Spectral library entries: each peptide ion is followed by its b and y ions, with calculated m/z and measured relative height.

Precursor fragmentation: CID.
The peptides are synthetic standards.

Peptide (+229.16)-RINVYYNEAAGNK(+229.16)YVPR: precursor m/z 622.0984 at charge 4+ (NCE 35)
193.6393 13 b_1++
272.1717 120 y_2+
307.2028 80 b_3++
335.8730 13 y_6+++
356.7370 53 b_4++
371.2401 40 y_3+
386.2713 27 b_1+
438.2687 293 b_5++
446.2843 67 y_5++
483.2667 13 y_11+++
503.3058 67 y_6++
519.8004 306 b_6++
531.8165 333 y_7++
534.3035 93 y_4+
567.3351 466 y_8++
576.8218 493 b_7++
602.8536 999 y_9++
613.3983 67 b_3+
641.3431 826 b_8++
651.3633 533 b_13+++
663.0127 27 y_15+++
667.3749 453 y_10++
676.8616 506 b_9++
700.7074 133 y_16+++
705.7178 493 b_14+++
712.4667 320 b_4+
724.3964 773 y_11++
738.7406 373 b_15+++
740.8909 67 b_11++
771.0915 293 b_16+++
797.9124 186 b_12++
805.9280 639 y_12++
875.5300 146 b_5+
887.4597 293 y_13++
891.5613 13 y_5+
936.9939 53 y_14++
976.5413 53 b_13++
994.0154 27 y_15++
1038.5934 40 b_6+
1050.5574 40 y_16++
1058.0730 40 b_14++
1062.6257 27 y_7+
1133.6628 13 y_8+
1152.6364 27 b_7+
1281.6790 27 b_8+

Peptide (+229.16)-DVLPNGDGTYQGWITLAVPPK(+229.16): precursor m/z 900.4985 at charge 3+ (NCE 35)
376.2757 256 y_1+
444.2656 26 b_2+
473.3285 38 y_2+
557.3496 103 b_3+
570.3813 999 y_3+
669.4497 179 y_4+
740.4868 90 y_5+
851.9901 26 y_13++
853.5709 26 y_6+
954.6185 26 y_7+
1067.7026 26 y_8+
1098.5629 26 b_9+
1261.6262 13 b_10+
1389.6848 13 b_11+
1632.7855 26 b_13+
1745.8696 13 b_14+

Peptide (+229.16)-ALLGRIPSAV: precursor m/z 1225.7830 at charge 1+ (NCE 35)
414.2914 271 b_2+
527.3754 342 b_3+
584.3969 157 b_4+
642.3933 29 y_6+
699.4148 86 y_7+
740.4980 999 b_5+
812.4988 71 y_8+
853.5821 314 b_6+
925.5829 128 y_9+
950.6348 14 b_7+
1037.6669 114 b_8+
1108.7040 442 b_9+

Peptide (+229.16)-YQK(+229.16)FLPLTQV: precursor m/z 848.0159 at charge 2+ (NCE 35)
347.1925 40 y_3+
393.2336 40 b_1+
521.2921 40 b_2+
557.3293 340 y_5+
569.8549 789 b_5++
587.8735 20 y_8++
618.3813 140 b_6++
670.4134 60 y_6+
674.9233 669 b_7++
725.4471 649 b_8++
789.4764 999 b_9++
817.4818 30 y_7+
878.5500 70 b_3+
1025.6184 230 b_4+
1138.7025 949 b_5+
1174.7397 30 y_8+
1302.7983 40 y_9+
1348.8394 100 b_7+
1449.8870 60 b_8+

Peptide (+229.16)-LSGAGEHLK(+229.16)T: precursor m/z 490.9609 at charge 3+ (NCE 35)
295.7074 51 y_3++
364.2368 384 y_4++
428.7581 26 y_5++
430.2863 26 b_2+
441.2375 999 b_7++
457.2689 538 y_6++
477.3234 794 y_2+
497.7796 205 b_8++
558.3448 103 b_4+
564.8141 51 y_9++
590.4075 538 y_3+
615.3663 103 b_5+
727.4664 51 y_4+
744.4089 641 b_6+
881.4678 51 b_7+

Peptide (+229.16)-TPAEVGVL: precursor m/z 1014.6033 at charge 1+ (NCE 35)
331.2179 100 b_1+
499.3078 80 b_3+
628.3503 529 b_4+
684.3926 230 y_7+
727.4188 500 b_5+
784.4402 450 b_6+
883.5087 999 b_7+

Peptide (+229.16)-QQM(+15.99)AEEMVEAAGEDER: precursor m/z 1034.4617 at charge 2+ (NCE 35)
304.1616 666 y_2+
747.3268 999 y_7+
876.3694 333 y_8+
962.4451 333 b_6+
1106.4783 333 y_10+
1192.5540 333 b_8+
1235.5209 333 y_11+
1321.5966 666 b_9+
1764.7618 999 b_14+

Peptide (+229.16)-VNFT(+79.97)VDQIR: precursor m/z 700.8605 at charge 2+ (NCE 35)
288.2030 100 y_2+
315.6821 150 y_5++
329.2386 130 b_1+
416.2616 819 y_3+
443.2816 70 b_2+
479.7233 20 y_7++
531.2885 370 y_4+
536.7448 20 y_8++
590.3500 130 b_3+
630.3569 999 y_5+
771.3640 140 b_4+
811.3710 40 y_6+
870.4324 40 b_5+
958.4394 10 y_7+
985.4594 450 b_6+
1072.4823 110 y_8+
1113.5179 130 b_7+
1226.6019 150 b_8+

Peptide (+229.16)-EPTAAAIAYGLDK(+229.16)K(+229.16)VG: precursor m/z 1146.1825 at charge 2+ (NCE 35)
359.2128 133 b_1+
456.2656 20 b_2+
532.3656 31 y_3+
557.3132 71 b_3+
628.3503 133 b_4+
669.4133 20 y_8++
699.3875 336 b_5+
704.9318 20 y_9++
761.4739 102 y_10++
770.4246 418 b_6+
796.9924 71 y_11++
832.5110 20 y_12++
880.5034 102 b_13++
883.5087 520 b_7+
889.6235 999 y_4+
918.5534 61 y_14++
954.5458 336 b_8+
967.0798 387 y_15++
1004.6505 214 y_5+
1059.1323 398 b_14++
1108.6665 245 b_15++
1117.7345 347 y_6+
1174.7560 367 y_7+
1287.7146 51 b_11+
1337.8193 224 y_8+
1402.7416 489 b_12+
1408.8564 377 y_9+
1521.9404 194 y_10+
1592.9775 143 y_11+
1664.0148 92 y_12+
1735.0519 31 y_13+
1759.9995 51 b_13+
1836.0995 20 y_14+
1933.1522 245 y_15+

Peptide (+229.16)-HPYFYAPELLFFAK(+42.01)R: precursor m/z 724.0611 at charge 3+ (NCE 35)
314.1762 20 b_3++
345.2245 190 y_2+
367.2291 70 b_1+
387.7104 100 b_4++
416.2616 270 y_3+
469.2421 350 b_5++
504.7607 490 b_6++
553.2870 30 b_7++
563.3300 400 y_4+
581.8346 719 y_9++
617.8083 629 b_8++
627.3452 40 b_3+
674.3504 999 b_9++
698.8848 30 y_11++
710.3984 619 y_5+
730.8924 130 b_10++
774.4136 50 b_4+
804.4266 749 b_11++
823.4825 310 y_6+
877.9608 400 b_12++
913.4794 420 b_13++
936.5665 60 y_7+
937.4769 160 b_5+
998.5322 440 b_14++
1008.5141 460 b_6+
1065.6091 10 y_8+
1162.6619 280 y_9+
1233.6990 20 y_10+
1234.6094 50 b_8+
1347.6935 20 b_9+
1396.7623 10 y_11+

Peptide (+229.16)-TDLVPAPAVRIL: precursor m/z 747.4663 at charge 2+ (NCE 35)
331.2179 40 b_1+
401.2871 10 y_3+
446.2448 629 b_2+
500.3555 10 y_4+
559.3289 460 b_3+
625.3770 519 b_10++
658.3973 769 b_4+
668.4454 150 y_6+
681.9189 170 b_11++
739.4825 40 y_7+
755.4501 10 b_5+
826.4872 170 b_6+
836.5353 999 y_8+
935.6036 180 y_9+
994.5771 30 b_8+
1048.6877 410 y_10+
1093.6455 30 b_9+
1163.7147 70 y_11+

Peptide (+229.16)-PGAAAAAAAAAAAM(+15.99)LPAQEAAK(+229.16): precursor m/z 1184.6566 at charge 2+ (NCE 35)
376.2757 90 y_1+
384.2444 20 b_2+
447.3128 40 y_2+
455.2816 70 b_3+
518.3500 70 y_3+
526.3187 100 b_4+
597.3558 160 b_5+
647.3926 50 y_4+
668.3929 250 b_6+
739.4300 300 b_7+
744.4081 20 y_13++
775.4511 50 y_5+
779.9266 10 y_14++
810.4671 390 b_8+
815.4452 20 y_15++
846.4882 40 y_6+
881.5042 460 b_9+
886.4824 10 y_17++
922.0009 30 y_18++
943.5410 999 y_7+
952.5413 559 b_10+
957.5195 20 y_19++
993.0380 20 y_20++
1021.5487 20 y_21++
1023.5784 519 b_11+
1056.6251 330 y_8+
1094.6156 529 b_12+
1165.6527 330 b_13+
1203.6605 120 y_9+
1274.6976 240 y_10+
1312.6881 210 b_14+
1345.7347 250 y_11+
1416.7719 200 y_12+
1425.7721 360 b_15+
1487.8090 160 y_13+
1558.8461 110 y_14+
1593.8621 20 b_17+
1629.8832 90 y_15+
1700.9203 50 y_16+
1721.9207 10 b_18+
1771.9574 30 y_17+
1842.9945 20 y_18+
1850.9633 20 b_19+
1914.0316 20 y_19+
1922.0004 20 b_20+
1993.0375 40 b_21+

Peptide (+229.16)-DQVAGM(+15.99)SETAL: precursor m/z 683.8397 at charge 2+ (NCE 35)
304.1867 125 y_3+
520.2613 375 y_5+
572.3242 624 b_3+
643.3613 624 b_4+
667.2967 125 y_6+
724.3182 375 y_7+
795.3553 624 y_8+
847.4181 999 b_6+
1063.4928 500 b_8+
1164.5404 250 b_9+